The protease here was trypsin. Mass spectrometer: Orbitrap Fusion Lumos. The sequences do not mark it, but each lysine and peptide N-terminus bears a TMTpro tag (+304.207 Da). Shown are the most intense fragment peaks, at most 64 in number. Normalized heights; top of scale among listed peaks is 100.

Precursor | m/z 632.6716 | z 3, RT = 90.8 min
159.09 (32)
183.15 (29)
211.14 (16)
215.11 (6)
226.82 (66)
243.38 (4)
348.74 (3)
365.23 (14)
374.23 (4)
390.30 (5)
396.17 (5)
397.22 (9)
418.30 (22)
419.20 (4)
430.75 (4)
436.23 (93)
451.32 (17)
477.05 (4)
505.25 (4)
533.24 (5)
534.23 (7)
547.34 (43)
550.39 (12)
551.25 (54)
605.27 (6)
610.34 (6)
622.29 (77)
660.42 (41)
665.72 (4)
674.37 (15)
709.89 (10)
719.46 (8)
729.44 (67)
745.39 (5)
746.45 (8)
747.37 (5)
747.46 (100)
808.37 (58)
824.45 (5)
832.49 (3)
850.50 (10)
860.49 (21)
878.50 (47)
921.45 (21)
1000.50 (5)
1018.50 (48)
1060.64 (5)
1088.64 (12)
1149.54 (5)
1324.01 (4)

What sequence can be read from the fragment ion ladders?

The precursor m/z of 632.6716 at charge 3+ translates to a neutral mass of 1894.993 Da.

y series, read from the C-terminus, starting from water plus a proton (19.018):
y ion 436.23: +417.21 = unidentified residues
y ion 551.25: +115.02 = possibly D
y ion 622.29: +71.04 = A
y ion 808.37: +186.08 = W
y ion 921.45: +113.08 = L/I
y ion 1018.50: +97.05 = P
y ion 1149.54: +131.04 = M
How far from the last y ion to MH+? 746.46 = unidentified residues

b ladder as read from the N-terminus, with a proton (1.007) as the base:
b1 418.30: +417.29 = L/I with the terminal +304.21
b2 547.34: +129.04 = E
b3 660.42: +113.08 = L/I
b4 747.46: +87.04 = S
b5 878.50: +131.04 = M
b7 1088.64: +210.14 = possibly L/I + P (order not shown)

Reading, N- to C-terminus: LELSMPLWA<115.02><417.21> (unresolved stretches are given as masses). I and L are not distinguished.

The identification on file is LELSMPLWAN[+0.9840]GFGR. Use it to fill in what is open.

N[+0.9840] accounts for the 115.02 gap (calc. 115.027).
GFGR accounts for the 417.21 gap (calc. 417.212).
Peptide mass: 1894.994 Da (calculated).

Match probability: 99%
Fragment ions: 436.23 -> y4+ | 551.25 -> y5+ | 622.29 -> y6+ | 808.37 -> y7+ | 921.45 -> y8+ | 1018.50 -> y9+ | 1149.54 -> y10+ | 418.30 -> b1+ | 547.34 -> b2+ | 660.42 -> b3+ | 747.46 -> b4+ | 878.50 -> b5+ | 1088.64 -> b7+ | 215.11 -> y2-NH3+ | 419.20 -> y4-NH3+ | 534.23 -> y5-NH3+ | 605.27 -> y6-NH3+ | 396.17 -> y7-NH3++ | 729.44 -> b4-H2O+ | 860.49 -> b5-H2O+ | 390.30 -> a1+ | 719.46 -> a4+ | 850.50 -> a5+ | 1060.64 -> a7+ | 183.15 -> internal PL-CO | 211.14 -> internal PL | 397.22 -> internal PLW | 159.09 -> W immonium